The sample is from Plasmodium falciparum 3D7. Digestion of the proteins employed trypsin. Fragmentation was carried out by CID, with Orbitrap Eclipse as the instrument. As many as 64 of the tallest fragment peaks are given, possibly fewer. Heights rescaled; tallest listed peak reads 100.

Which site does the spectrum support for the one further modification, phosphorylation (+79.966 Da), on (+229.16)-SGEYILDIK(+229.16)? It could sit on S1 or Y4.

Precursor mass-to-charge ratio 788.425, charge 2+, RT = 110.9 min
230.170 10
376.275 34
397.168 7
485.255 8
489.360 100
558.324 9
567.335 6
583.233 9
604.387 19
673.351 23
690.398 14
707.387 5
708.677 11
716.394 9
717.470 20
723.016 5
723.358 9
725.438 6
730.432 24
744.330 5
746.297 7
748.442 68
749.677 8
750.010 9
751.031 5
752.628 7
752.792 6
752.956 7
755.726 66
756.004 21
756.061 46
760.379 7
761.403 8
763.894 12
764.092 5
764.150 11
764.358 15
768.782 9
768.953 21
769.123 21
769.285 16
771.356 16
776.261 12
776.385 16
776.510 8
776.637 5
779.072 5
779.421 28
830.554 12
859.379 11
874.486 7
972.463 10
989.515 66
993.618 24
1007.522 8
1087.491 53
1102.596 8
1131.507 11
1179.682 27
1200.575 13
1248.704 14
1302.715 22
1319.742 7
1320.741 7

b3+ at 583.233, y6+ at 993.618 and y8+ at 1179.682 will fit S1 but will not fit Y4. The modification is located at S1, i.e. (+229.16)-S(+79.97)GEYILDIK(+229.16).

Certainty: almost certain, 99%
Fragment matches:
ion	m/z
y1+	376.275
y2+	489.360
y3+	604.387
y4+	717.470
y5+	830.554
y6+	993.618
y8+	1179.682
b1+	397.168
b3+	583.233
b4+	746.297
b5+	859.379
b6+	972.463
b7+	1087.491
b8+	1200.575
b3-H3PO4+	485.255
b5-H3PO4+	761.403
b6-H3PO4+	874.486
b7-H3PO4+	989.515
b8-H3PO4+	1102.596
precursor-H2O++	779.421
cleaved tag	230.170